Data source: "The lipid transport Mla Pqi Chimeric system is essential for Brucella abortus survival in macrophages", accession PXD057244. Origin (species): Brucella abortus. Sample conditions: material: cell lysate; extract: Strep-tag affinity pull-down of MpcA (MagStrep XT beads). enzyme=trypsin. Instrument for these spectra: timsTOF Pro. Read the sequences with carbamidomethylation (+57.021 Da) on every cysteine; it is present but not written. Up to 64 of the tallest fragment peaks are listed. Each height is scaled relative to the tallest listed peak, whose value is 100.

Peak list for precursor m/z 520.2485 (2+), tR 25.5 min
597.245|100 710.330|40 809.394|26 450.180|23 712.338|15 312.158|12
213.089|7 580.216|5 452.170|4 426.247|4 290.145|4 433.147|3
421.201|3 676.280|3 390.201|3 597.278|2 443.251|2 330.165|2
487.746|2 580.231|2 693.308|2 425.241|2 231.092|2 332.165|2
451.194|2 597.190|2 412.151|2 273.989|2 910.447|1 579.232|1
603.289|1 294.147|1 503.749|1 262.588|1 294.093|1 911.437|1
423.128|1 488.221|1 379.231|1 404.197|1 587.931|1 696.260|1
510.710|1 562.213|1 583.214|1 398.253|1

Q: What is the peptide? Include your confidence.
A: ETVIFCDR
Conf.: 99%

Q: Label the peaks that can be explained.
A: y4 = 597.245, y5 = 710.330, y6 = 809.394, y3 = 450.180, b3-H2O = 312.158, b2-H2O = 213.089, y4-NH3 = 580.216, y2 = 290.145, y3-NH3 = 433.147, b4 = 443.251, b3 = 330.165, y5-NH3 = 693.308, b4-H2O = 425.241, y7 = 910.447, y4-H2O = 579.232

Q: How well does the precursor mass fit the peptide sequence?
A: Calculated m/z 520.2475 implies an error of +1.9 ppm.